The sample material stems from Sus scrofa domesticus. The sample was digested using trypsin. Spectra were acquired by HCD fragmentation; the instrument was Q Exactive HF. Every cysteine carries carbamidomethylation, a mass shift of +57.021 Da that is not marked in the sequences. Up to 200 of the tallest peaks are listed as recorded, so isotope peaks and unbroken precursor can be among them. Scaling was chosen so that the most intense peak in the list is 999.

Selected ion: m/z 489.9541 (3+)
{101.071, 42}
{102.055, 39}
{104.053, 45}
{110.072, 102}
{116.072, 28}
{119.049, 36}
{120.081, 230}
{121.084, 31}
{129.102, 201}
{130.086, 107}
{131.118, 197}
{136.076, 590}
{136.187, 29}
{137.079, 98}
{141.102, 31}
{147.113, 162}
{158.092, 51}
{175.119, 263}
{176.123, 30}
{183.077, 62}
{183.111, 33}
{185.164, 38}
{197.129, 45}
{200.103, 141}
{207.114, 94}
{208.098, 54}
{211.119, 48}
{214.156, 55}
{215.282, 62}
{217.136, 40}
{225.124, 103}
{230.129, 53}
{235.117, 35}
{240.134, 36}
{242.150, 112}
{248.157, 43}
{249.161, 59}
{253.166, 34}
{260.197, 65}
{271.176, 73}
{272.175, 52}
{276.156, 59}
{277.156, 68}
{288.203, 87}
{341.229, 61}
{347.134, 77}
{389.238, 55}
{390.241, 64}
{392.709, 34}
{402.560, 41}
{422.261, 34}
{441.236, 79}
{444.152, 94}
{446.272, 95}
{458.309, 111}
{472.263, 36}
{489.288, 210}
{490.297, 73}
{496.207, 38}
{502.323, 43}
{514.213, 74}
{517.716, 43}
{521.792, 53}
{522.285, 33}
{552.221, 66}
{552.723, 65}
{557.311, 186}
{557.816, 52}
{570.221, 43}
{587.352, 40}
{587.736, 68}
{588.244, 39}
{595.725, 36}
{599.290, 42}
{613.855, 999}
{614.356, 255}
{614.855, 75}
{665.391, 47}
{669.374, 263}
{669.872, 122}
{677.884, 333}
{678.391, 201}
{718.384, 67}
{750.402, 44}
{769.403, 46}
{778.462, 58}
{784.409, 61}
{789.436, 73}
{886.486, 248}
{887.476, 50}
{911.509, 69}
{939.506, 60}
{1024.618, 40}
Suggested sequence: LQLARPAMEAVIR
Probability correct: 99%
Calculated mass: 1466.8392 Da
Mass error: +0.9 ppm
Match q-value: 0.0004
From protein: Protein Niban 2 (FAM129B, A0A0B8RSY4)
Species: Sus scrofa
Residues whose order the peaks leave open: A10-V11
Fragment assignments:
- 175.119: y1
- 288.203: y2
- 458.309: y4
- 587.352: y5
- 718.384: y6
- 789.436: y7
- 886.486: y8
- 521.792: y9^2
- 557.311: y10^2
- 613.855: y11^2
- 677.884: y12^2
- 242.150: b2
- 158.092: y1-17
- 271.176: y2-17
- 669.374: y12-17^2
- 225.124: b2-17
- 214.156: a2
- 341.229: int LAR
- 599.290: int PAMEAV
- 101.071: Imm-Q
- 102.055: Imm-E
- 104.053: Imm-M
- 176.123: y1+i
- 557.816: y10^2+i
- 614.356: y11^2+i
- 614.855: y11^2+2i
- 669.872: y12-17^2+i
- 678.391: y12^2+i